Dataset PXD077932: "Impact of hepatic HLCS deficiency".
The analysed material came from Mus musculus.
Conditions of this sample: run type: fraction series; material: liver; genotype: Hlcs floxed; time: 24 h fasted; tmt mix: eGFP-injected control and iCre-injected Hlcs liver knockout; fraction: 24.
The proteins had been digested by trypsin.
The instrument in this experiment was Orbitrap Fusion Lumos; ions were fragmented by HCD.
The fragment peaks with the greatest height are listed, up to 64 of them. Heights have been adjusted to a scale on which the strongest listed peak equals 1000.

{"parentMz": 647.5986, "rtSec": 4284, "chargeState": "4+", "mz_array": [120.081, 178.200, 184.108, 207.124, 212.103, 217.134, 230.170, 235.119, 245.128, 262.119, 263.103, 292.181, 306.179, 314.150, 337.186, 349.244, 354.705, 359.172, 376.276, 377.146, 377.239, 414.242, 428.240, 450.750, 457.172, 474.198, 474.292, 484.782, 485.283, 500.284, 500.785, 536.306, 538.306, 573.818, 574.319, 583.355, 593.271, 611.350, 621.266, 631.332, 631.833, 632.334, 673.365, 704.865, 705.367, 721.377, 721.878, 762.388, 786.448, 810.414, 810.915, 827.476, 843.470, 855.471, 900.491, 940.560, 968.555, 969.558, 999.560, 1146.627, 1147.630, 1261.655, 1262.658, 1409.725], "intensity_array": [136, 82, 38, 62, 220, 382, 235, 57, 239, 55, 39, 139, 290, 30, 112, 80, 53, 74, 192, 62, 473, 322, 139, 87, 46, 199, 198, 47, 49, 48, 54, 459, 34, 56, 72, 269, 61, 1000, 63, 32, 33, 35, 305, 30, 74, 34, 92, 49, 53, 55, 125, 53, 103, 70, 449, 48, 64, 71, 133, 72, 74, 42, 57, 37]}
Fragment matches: y1 = 376.276 | y2 = 536.306 | y3 = 673.365 | y3²⁺ = 337.186 | y4 = 786.448 | y5 = 843.470 | y6 = 900.491 | y6²⁺ = 450.750 | y7 = 999.560 | y7²⁺ = 500.284 | y8 = 1146.627 | y8²⁺ = 573.818 | y9 = 1261.655 | y9²⁺ = 631.332 | y10²⁺ = 704.865 | y12²⁺ = 810.414 | y16³⁺ = 705.367 | b1 = 377.239 | b2 = 474.292 | b3 = 611.350 | b3²⁺ = 306.179 | b4²⁺ = 354.705 | b5 = 855.471 | b5²⁺ = 428.240 | b6 = 968.555 | b6²⁺ = 484.782 | b10²⁺ = 721.377 | a1 = 349.244 | a3 = 583.355 | a5 = 827.476 | a6 = 940.560 | internal PN-CO = 184.108 | internal PH-CO = 207.124 | internal PN = 212.103 | internal PF-CO = 217.134 | internal PH = 235.119 | internal PF = 245.128 | internal NF = 262.119 | internal FD = 263.103 | internal PNF = 359.172 | internal NFD = 377.146 | internal PNFD = 474.198 | internal PNFDF = 621.266 | imm. F = 120.081 | intact tag = 230.170 | b6²⁺ iso1 = 485.283 | y7²⁺ iso1 = 500.785 | y8²⁺ iso1 = 574.319 | y9²⁺ iso1 = 631.833 | y9²⁺ iso2 = 632.334 | b6 iso1 = 969.558 | y8 iso1 = 1147.630 | y9 iso1 = 1262.658
Likeliest peptide: (tmt)-FPHPFLPNFDFVGGLHC(cam)K(tmt)
Confidence in the match: 99%
Formula: C119[13C]8H181N27[15N]2O27S
Matched intensity: 88%
Bonds covered: 16 of 17
Observed mass: 2586.365 Da
Order not shown by the fragments: P7-N8